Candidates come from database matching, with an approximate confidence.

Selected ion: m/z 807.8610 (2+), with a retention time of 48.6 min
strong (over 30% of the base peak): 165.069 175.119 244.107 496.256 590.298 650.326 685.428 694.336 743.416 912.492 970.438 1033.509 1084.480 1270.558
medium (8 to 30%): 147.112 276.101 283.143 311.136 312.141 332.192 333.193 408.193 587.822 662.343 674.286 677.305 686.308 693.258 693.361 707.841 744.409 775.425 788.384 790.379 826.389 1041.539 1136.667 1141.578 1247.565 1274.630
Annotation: 175.12 [y1 +R] | 826.39 [y7] | 970.44 [y9 +GS] | 1084.48 [y10 +N] | 1270.56 [y11 +W] | 686.31 [y12^2+ +T] | 244.11 [b2 +GW] | 677.31 [y12-H2O^2+]
Ranking: {"GWTWNGSSNHQANR": "very likely"}
Modifications: none | Calculated monoisotopic mass: 1613.7083 Da | Precursor error: -0.6 ppm | Matched intensity: 25% | Protein's organism: Rattus norvegicus | Order taken from the database: G1-W2, G6-S7, S8-N13

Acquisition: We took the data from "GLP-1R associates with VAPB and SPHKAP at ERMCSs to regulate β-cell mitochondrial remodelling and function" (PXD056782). Sample: Rattus norvegicus. Anti-FLAG bead pull-down of SNAP/FLAG-hGLP-1R from INS-1 832/3 lysates; on-bead trypsin digestion in 1 M urea, C18 desalting; nano-LC on 75 cm C18 column, 90 min gradient; Q Exactive positive-mode DDA top-12 HCD. Recorded for this sample: material: beta cell line (insulinoma cells); extract: anti-FLAG co-immunoprecipitate, on-bead tryptic digest. The proteins had been digested by trypsin. Setup: Q Exactive, HCD.